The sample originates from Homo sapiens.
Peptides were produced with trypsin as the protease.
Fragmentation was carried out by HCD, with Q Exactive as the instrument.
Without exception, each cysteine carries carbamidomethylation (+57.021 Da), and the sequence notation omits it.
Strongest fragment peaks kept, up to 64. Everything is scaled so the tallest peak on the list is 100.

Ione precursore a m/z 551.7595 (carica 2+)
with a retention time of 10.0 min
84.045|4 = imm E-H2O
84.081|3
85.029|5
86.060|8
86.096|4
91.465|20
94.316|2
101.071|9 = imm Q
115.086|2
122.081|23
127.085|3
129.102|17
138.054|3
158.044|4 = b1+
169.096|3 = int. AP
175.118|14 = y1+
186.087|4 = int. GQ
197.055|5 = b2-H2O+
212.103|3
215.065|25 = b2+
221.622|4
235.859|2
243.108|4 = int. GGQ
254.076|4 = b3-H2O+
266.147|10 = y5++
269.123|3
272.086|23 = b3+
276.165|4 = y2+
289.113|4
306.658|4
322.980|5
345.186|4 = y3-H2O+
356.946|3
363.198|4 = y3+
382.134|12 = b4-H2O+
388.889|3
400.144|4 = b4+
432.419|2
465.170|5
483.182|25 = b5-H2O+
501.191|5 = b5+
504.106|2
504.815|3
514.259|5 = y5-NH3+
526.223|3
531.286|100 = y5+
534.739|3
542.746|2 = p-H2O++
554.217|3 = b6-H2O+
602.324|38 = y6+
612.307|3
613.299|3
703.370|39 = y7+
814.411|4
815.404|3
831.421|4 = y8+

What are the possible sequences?
[Formyl]-EGGQTAPASTR
Conf.: 90%

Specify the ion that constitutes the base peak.
m/z: 531.286 | Ion: y5+ | Description: the last 5 residues (PASTR), charge 1+

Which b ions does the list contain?
b1, b2, b3, b4 and b5.